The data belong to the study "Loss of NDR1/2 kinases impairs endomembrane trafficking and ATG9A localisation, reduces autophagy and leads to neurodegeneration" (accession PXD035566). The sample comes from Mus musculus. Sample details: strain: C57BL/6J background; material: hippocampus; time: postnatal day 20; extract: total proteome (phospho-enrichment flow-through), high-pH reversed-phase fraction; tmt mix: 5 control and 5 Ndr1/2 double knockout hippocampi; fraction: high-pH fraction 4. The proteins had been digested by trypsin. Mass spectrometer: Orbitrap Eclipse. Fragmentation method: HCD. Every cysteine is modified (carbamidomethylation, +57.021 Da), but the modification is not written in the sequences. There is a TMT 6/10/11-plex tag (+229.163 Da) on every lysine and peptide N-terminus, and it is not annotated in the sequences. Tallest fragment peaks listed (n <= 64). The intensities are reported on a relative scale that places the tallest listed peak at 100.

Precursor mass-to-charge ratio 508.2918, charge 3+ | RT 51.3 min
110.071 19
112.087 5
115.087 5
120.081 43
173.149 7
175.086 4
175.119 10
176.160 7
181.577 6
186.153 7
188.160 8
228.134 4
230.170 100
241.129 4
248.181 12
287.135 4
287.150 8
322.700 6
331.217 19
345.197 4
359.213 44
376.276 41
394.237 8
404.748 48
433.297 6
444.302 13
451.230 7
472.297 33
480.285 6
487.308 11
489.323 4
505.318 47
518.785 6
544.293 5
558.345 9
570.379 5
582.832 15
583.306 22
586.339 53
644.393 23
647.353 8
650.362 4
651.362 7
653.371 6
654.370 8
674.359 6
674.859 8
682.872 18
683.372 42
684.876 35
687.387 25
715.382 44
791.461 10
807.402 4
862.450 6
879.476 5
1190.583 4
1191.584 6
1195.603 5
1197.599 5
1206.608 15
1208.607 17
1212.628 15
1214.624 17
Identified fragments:
- 112.087: Imm-R-NH3
- 120.081: Imm-F
- 228.134: internal LN
- 230.170: intact tag
- 322.700: y3-NH3(2+)
- 359.213: b1
- 376.276: y1
- 404.748: y4(2+)
- 444.302: a2
- 472.297: b2
- 487.308: y2-H2O
- 505.318: y2
- 558.345: a3
- 582.832: y7(2+)
- 586.339: b3
- 644.393: y3-NH3
- 687.387: a4
- 715.382: b4
- 791.461: y4-NH3
- 862.450: b5
Match: ELNEFREK
Estimated probability: 0.99
Modified residues: only the fixed ones
Elemental formula: C62[13C]8H113N15[15N]2O20
Theoretical neutral mass: 1521.8557 Da
Explained intensity: 57%
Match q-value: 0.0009
Neutral mass: 1521.854 Da
Stretches of unproven order: none